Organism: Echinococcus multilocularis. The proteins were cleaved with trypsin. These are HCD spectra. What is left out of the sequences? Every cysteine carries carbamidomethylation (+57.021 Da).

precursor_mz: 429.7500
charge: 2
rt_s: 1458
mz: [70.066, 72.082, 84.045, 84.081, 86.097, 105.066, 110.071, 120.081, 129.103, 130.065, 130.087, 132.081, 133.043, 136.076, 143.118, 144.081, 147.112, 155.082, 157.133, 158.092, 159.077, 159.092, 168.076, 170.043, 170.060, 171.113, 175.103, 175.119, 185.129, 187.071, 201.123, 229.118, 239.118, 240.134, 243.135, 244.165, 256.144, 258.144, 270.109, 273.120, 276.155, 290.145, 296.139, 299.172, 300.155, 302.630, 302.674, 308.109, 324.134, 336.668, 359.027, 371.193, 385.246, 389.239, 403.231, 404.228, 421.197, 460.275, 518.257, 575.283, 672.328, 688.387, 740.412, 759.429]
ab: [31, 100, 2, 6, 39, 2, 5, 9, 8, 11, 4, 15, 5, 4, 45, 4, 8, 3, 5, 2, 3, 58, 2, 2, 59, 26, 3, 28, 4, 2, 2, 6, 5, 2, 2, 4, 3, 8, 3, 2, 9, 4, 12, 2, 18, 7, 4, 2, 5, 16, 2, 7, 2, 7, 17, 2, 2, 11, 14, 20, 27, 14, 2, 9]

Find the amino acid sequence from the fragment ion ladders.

The precursor appears at m/z 429.7500 with charge 2+; its neutral mass is 857.485 Da.

y ladder, read from the C-terminal end, beginning with water plus a proton (19.018):
y1 147.112: +128.094 = K
y2 276.155: +129.043 = E
y3 389.239: +113.084 = L/I
y4 460.275: +71.036 = A
y6 688.387: +228.112 = possibly D + L/I, or E + V, or M + P
y7 759.429: +71.042 = A
MH+ exceeds the last y ion by 99.06, corresponding to V

Reading, N- to C-terminus: VA(228.112 Da)ALEK (unresolved stretches are given as masses). I and L are not distinguished.

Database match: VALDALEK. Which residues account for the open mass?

LD weighs 228.111, for the gap of 228.112.
Total: 857.486 Da calculated, 857.485 Da from the precursor.

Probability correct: 99%
Assigned peaks:
* 72.082 = imm(V)
* 143.118 = a2
* 86.097 = imm(L/I)
* 171.113 = b2
* 300.155 = internal ALD
* 688.387 = y6
* 460.275 = y4
* 759.429 = y7
* 276.155 = y2
* 129.103 = y1-H2O
* 147.112 = y1
* 258.144 = y2-H2O
* 371.193 = internal ALDA
* 389.239 = y3
* 84.081 = imm(K-NH3)
* 130.087 = y1-NH3
* 84.045 = imm(E-H2O)